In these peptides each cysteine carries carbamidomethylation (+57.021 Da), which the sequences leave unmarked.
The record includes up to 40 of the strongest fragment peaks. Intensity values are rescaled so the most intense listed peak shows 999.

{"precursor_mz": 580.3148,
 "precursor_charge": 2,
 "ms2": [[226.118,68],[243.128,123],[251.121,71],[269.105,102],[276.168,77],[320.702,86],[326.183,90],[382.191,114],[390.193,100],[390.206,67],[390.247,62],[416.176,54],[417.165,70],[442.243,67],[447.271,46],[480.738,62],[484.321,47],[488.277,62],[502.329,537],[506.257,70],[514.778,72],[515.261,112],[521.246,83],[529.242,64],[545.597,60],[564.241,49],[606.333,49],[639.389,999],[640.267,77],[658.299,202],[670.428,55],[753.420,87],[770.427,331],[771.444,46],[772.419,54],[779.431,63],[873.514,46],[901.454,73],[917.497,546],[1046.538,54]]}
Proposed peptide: LEFMHILTR, 99%
Modified residues: none; Theoretical neutral mass: 1158.6219 Da; Explained intensity: 69%; Backbone bonds with an ion: 6 of 8; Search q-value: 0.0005; Protein match: Caspase-3 (Casp3, P70677); Residues the ladder does not order: T8-R9
Annotation: 243.128: b2, 269.105: MH internal, 276.168: y2, 382.191: MHI internal, 390.206: b3, 416.176: FMH internal, 484.321: y4-H2O, 502.329: y4, 514.778: y8-H2O 2+, 515.261: y8-NH3 2+, 521.246: b4, 639.389: y5, 658.299: b5, 770.427: y6, 917.497: y7, 1046.538: y8

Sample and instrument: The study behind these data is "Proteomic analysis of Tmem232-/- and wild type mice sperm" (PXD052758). The sample was sourced from Mus musculus. Sample details: material: sperm from caudal epididymis; time: 8 weeks old; multiplexed genotypes: Tmem232 knockout and wild type. Proteolytic enzyme: trypsin. Acquisition was done on timsTOF Pro. Where isotope peaks gave a fragment's charge, it was converted to its singly charged m/z.